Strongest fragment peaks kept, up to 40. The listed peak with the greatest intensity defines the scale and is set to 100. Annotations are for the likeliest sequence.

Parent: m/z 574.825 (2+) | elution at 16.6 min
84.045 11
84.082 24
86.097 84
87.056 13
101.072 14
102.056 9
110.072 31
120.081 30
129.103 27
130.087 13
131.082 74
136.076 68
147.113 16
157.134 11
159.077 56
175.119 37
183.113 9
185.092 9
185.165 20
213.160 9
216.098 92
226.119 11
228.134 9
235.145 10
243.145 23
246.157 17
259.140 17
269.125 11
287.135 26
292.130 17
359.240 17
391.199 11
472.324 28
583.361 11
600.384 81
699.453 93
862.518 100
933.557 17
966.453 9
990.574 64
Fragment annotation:
- y7, 862.518
- y6, 699.453
- b3, 216.098
- imm. L/I, 86.097
- y5, 600.384
- a2, 131.082
- imm. Y, 136.076
- y9, 990.574
- b2, 159.077
- y1, 175.119
- y4, 472.324
- b4, 287.135
- y3, 359.240
- y2, 246.157
- y8, 933.557
- a4, 259.140
- internal GAY, 292.130
- imm. Q, 101.072
- internal YVQ, 391.199
- imm. Q-NH3, 84.045
- b4-H2O, 269.125
- y5-NH3, 583.361
- internal VQ, 228.134
Proposed sequence: SAGAYVQIIAR 99%
Elemental formula: C51H85N15O15; Calculated monoisotopic mass: 1147.6350 Da; Share of listed intensity explained: 78%; Measured neutral mass: 1147.635 Da

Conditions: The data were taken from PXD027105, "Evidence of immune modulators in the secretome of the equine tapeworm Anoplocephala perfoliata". Culture supernatant (DMEM, 39 °C, 5 h) centrifuged, filtered, concentrated, SEC-purified into EVs and EV-depleted ESP; EV surface shaved with trypsin (gel-free); EVs/ESP run on 1D SDS-PAGE, gel slices in-gel digested; nanoLC-MS/MS on Q Exactive HF. Experimental condition: organism: Anoplocephala perfoliata; material: excretory-secretory products (culture supernatant of adult worms); medium: supplemented DMEM; time: 5 h in vitro maintenance. The proteins were cleaved with trypsin. For these measurements the instrument was Q Exactive HF.